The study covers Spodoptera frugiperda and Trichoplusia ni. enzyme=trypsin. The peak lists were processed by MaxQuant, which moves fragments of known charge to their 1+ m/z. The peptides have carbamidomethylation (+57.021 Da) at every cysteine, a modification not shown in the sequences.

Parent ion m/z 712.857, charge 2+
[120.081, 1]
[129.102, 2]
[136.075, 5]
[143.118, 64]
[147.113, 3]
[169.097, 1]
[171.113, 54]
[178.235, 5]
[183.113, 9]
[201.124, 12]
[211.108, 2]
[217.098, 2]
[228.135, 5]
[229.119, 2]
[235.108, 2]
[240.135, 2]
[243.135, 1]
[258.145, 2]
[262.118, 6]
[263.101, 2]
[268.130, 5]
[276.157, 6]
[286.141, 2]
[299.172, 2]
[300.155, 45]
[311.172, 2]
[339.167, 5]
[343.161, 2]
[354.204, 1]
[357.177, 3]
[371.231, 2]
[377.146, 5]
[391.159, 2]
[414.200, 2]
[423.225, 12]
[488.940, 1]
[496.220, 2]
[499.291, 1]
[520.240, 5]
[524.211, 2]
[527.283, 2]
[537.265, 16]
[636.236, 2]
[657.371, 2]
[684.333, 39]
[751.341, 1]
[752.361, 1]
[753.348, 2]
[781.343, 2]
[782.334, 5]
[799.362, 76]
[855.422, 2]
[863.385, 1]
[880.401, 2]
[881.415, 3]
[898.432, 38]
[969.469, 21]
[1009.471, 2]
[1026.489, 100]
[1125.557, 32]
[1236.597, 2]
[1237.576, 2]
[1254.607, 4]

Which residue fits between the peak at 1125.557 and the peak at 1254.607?
The interval measures 129.050 and matches glutamate (E), residue mass 129.043.

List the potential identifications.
{"GIEVGAVN[+0.9840]FNFEK": 0.99}

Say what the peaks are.
120.081: imm. F | 129.102: y1-H2O | 143.118: a2 | 147.113: y1 | 171.113: b2 | 201.124: internal EV-CO | 211.108: internal EV-H2O | 228.135: internal VGA | 229.119: internal EV | 235.108: internal N[+0.9840]F-CO | 243.135: internal IE | 258.145: y2-H2O | 262.118: internal FN | 263.101: internal N[+0.9840]F | 268.130: internal EVG-H2O | 276.157: y2 | 286.141: internal EVG | 300.155: b3 | 343.161: internal GAVN[+0.9840] | 357.177: internal EVGA | 377.146: internal N[+0.9840]FN | 391.159: internal NFE | 423.225: y3 | 499.291: a6 | 520.240: y4-NH3 | 524.211: internal N[+0.9840]FNF | 527.283: b6 | 537.265: y4 | 684.333: y5 | 782.334: y6-NH3 | 799.362: y6 | 898.432: y7 | 969.469: y8 | 1009.471: y9-NH3 | 1026.489: y9 | 1125.557: y10 | 1236.597: y11-H2O | 1237.576: y11-NH3 | 1254.607: y11

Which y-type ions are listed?
y1, y2, y3, y4, y5, y6, y7, y8, y9, y10 and y11.

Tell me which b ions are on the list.
b2, b3 and b6.

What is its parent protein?
Dihydrolipoyl dehydrogenase (LOC113502406, A0A7E5WGD2, Trichoplusia ni), residues 98 to 110.

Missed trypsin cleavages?
It has none.